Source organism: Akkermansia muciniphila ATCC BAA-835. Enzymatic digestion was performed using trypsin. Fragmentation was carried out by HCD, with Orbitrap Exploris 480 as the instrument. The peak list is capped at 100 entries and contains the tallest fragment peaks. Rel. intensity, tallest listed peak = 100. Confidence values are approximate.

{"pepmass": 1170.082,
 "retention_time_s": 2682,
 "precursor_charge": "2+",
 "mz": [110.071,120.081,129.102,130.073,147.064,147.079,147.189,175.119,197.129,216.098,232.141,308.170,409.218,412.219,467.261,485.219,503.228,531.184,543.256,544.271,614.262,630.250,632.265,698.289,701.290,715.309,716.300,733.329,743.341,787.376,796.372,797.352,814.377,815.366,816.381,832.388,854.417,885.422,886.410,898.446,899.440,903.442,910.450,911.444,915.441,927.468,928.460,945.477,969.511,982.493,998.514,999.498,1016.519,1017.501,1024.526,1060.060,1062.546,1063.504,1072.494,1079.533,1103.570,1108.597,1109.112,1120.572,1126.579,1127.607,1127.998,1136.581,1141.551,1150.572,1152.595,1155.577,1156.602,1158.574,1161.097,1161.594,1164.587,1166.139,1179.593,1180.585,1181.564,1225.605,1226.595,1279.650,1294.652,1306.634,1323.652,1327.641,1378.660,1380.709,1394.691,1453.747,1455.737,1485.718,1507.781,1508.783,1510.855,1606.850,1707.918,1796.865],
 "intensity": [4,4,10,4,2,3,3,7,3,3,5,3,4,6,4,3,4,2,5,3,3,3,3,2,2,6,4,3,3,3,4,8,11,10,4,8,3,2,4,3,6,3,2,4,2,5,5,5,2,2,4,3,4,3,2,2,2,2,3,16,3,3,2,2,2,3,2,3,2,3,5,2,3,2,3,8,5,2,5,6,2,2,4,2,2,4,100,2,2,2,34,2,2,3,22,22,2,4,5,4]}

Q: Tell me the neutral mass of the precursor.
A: First m/z − 1.00728, then × 2: 2338.149 Da.

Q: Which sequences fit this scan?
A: ALCNTETVLAPFPAGTMNVFSR
Reliability: 99%
Other candidates: -

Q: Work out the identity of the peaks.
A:
y1 175.119
y3 409.218
y7 854.417
y8 911.444
y9 982.493
y10 1079.533
y11 1226.595
y12 1323.652
y13 1394.691
y14 1507.781
y15 1606.850
y16 1707.918
y18 2+ 969.511
b5 503.228
b6 632.265
b7 733.329
b8 832.388
b9 945.477
b10 1016.519
b15 1485.718
y12-NH3 1306.634
y17-NH3 2+ 910.450
y19-H2O 2+ 1017.501
b5-H2O 485.219
b6-H2O 614.262
b7-H2O 715.309
b7-NH3 716.300
b8-H2O 814.377
b8-NH3 815.366
b9-H2O 927.468
b9-NH3 928.460
b10-H2O 998.514
b10-NH3 999.498
prec-H2O 2+ 1161.097
NT internal 216.098
Imm-F 120.081
prec-H2O 2+ isotope 1161.594
y14 isotope 1508.783

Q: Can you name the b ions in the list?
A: b5, b6, b7, b8, b9, b10 and b15.

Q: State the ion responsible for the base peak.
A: The ion y12 accounts for m/z 1323.652: the last 12 residues (PFPAGTMNVFSR), charge 1+.

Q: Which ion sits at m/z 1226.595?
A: m/z 1226.595 represents y11, namely the last 11 residues (FPAGTMNVFSR), charge 1+.